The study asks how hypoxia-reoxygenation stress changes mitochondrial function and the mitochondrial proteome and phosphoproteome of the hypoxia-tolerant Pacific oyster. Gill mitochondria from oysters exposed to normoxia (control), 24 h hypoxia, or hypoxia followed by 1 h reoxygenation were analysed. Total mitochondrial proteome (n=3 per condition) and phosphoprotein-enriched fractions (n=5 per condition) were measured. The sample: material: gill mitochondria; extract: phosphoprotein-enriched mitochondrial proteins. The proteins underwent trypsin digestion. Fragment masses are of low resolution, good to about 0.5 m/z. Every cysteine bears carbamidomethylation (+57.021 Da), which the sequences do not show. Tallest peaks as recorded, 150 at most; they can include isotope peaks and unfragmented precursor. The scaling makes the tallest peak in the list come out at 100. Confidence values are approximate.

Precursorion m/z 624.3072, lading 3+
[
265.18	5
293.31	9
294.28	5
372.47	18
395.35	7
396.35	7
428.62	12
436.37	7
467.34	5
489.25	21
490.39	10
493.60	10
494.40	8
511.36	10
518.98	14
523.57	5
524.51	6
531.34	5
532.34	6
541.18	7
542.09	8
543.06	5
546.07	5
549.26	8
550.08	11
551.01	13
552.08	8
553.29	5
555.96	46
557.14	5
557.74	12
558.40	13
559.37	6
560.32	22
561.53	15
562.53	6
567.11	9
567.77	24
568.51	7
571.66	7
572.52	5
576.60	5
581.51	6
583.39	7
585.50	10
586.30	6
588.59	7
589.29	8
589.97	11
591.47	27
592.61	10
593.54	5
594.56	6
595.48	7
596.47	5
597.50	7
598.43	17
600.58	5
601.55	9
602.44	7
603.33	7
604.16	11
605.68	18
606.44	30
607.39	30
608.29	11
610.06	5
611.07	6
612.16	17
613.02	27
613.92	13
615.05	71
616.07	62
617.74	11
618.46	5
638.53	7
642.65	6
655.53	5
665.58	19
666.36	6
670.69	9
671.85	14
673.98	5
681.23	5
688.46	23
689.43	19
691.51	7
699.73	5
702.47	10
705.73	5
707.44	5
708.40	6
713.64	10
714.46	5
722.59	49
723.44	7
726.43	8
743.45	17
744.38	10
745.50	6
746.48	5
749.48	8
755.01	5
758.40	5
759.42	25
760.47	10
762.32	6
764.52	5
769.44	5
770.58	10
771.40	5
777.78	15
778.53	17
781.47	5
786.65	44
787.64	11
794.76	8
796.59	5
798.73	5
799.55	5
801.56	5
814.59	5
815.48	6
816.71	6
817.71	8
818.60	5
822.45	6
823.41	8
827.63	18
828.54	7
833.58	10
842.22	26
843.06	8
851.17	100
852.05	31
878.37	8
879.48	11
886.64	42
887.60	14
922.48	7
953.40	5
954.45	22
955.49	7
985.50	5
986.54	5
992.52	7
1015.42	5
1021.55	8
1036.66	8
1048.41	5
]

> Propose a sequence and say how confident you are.
VAEQNTQDELPDEVKR
Assignment confidence: 99%

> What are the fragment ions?
531.34 -> y4, 743.45 -> y6, 985.50 -> y8, 493.60 -> y8²⁺, 551.01 -> y9²⁺, 615.05 -> y10²⁺, 665.58 -> y11²⁺, 722.59 -> y12²⁺, 786.65 -> y13²⁺, 851.17 -> y14²⁺, 886.64 -> y15²⁺, 1015.42 -> b9, 555.96 -> b10-H2O²⁺, 744.38 -> y6 isotope

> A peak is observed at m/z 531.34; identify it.
m/z 531.34 is due to y4, that is, the last 4 residues (EVKR), charge 1+.

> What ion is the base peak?
m/z 851.17: y14²⁺, the last 14 residues (EQNTQDELPDEVKR), charge 2+.